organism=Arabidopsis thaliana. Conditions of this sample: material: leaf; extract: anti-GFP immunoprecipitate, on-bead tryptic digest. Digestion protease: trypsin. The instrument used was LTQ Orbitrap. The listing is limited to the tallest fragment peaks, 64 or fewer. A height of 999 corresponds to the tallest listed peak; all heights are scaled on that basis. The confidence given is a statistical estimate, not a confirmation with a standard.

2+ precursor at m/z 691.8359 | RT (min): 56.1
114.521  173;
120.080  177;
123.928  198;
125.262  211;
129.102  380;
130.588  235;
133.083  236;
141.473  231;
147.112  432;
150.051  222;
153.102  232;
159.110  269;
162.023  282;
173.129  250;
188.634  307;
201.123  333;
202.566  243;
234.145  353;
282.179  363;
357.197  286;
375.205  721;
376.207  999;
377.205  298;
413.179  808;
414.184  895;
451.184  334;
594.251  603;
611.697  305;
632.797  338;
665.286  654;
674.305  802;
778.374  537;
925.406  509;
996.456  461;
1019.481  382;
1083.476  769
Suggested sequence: LSVSAM[+15.9949]LAGM[+15.9949]DQK (near certain)
Modified residues: oxidation on M6 and oxidation on M10 | Chemical formula: C56H99N15O21S2 | Monoisotopic mass: 1381.6581 Da | Explained intensity: 38% | Bonds covered: 8 of 12 | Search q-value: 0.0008 | Neutral mass: 1381.657 Da
Peak identities:
| m/z | ion |
|---|---|
| 129.102 | y1-H2O |
| 147.112 | y1 |
| 173.129 | a2 |
| 201.123 | b2 |
| 282.179 | b3-H2O |
| 594.251 | y5 |
| 665.286 | y6 |
| 778.374 | y7 |
| 925.406 | y8 |
| 996.456 | y9 |
| 1019.481 | y10-CH4SO |
| 1083.476 | y10 |